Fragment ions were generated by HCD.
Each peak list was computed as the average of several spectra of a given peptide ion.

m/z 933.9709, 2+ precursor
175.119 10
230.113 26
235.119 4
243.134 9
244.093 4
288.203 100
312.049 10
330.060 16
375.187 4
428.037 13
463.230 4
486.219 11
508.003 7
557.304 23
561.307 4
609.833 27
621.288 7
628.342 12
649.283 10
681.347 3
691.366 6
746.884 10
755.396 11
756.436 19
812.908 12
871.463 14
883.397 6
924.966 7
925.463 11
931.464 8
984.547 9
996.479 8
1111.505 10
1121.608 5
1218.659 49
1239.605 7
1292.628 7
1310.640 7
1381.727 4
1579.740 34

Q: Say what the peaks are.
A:
  175.119 y1 +R
  288.203 y2 +I
  557.304 y5 +PGD
  628.342 y6 +A
  756.436 y7 +K
  871.463 y8 +D
  984.547 y9 +L
  1121.608 y10 +H
  561.307 y10²⁺
  1218.659 y11 +P
  609.833 y11²⁺
  1381.727 y12 +Y
  691.366 y12²⁺
  755.396 y13²⁺ +Q
  812.908 y14²⁺ +D
  243.134 b2 +LE
  486.219 b4 +DQ
  649.283 b5 +Y
  883.397 b7 +PH
  996.479 b8 +L
  1111.505 b9 +D
  1239.605 b10 +K
  1310.640 b11 +A
  1579.740 b14 +PGD
  746.884 y13-NH3²⁺
  1292.628 b11-H2O
  621.288 a5
  924.966 precursor-H2O²⁺
  925.463 precursor-NH3²⁺
  235.119 internal PH
  244.093 internal DQ
  463.230 internal PHLD

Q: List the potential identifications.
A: LEDQYPHLDKAPGDIR
How sure: almost certain, 99%

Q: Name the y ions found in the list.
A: y1, y2, y5, y6, y7, y8, y9, y10, y11, y12, y13 and y14.

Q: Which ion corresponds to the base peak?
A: m/z 288.203 represents y2, namely the last 2 residues (IR), charge 1+.

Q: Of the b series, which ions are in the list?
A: b2, b4, b5, b7, b8, b9, b10, b11 and b14.